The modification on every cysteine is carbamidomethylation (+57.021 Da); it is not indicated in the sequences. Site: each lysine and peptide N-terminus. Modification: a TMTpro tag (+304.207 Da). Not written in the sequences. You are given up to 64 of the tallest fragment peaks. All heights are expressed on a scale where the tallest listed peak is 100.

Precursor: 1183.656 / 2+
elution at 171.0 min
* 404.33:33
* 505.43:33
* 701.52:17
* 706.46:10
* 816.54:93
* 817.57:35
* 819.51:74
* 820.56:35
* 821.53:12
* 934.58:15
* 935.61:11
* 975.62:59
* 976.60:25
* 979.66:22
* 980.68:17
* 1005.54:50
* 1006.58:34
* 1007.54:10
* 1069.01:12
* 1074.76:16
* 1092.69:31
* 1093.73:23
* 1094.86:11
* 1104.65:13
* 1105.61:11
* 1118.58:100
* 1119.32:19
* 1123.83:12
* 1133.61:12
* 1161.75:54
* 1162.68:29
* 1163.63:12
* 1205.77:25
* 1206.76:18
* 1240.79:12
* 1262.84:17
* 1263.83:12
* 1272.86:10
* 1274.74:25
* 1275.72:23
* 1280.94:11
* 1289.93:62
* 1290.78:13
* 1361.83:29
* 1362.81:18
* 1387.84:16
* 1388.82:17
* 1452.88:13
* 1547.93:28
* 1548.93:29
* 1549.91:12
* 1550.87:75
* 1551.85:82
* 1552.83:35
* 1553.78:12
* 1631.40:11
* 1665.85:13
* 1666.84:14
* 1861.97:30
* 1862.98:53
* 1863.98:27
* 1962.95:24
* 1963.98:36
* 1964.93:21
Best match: VTPVDYLLGVADLTGELMR 99%
Modified residues: only the fixed ones; Chemical formula: C100[13C]7H177N23[15N]2O32S; Share of listed intensity explained: 66%; Cleavages seen: 12 of 18; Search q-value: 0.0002; Source protein: Translin-associated protein X (TSNAX, Q99598); Location: 182-200; Organism: Homo sapiens; Measured neutral mass: 2365.297 Da
What each peak is:
b1 404.33
b2 505.43
b4 701.52
y6 706.46
b5 816.54
b5 isotope 817.57
y7 819.51
y7 isotope 820.56
y8 934.58
y8 isotope 935.61
b6 979.66
b6 isotope 980.68
y9 1005.54
y9 isotope 1006.58
b7-H2O 1074.76
b7 1092.69
b7 isotope 1093.73
y10 1104.65
y10 isotope 1105.61
y11 1161.75
y11 isotope 1162.68
b8 1205.77
b8 isotope 1206.76
b9 1262.84
b9 isotope 1263.83
y12 1274.74
y12 isotope 1275.72
b10 1361.83
b10 isotope 1362.81
y13 1387.84
b12 1547.93
b12 isotope 1548.93
y14 1550.87
y14 isotope 1551.85
y15 1665.85
y15 isotope 1666.84
y17 1861.97
y18 1962.95
y18 isotope 1963.98

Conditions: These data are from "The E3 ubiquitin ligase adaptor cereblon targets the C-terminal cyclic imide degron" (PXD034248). The origin of the sample is Homo sapiens. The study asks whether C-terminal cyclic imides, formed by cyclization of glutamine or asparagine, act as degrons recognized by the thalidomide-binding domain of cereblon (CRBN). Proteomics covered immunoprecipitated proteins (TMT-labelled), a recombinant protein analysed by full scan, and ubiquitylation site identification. Proteins were proteolysed with trypsin. The spectra were recorded with CID fragmentation. Expect fragment mass errors of up to 0.5 m/z.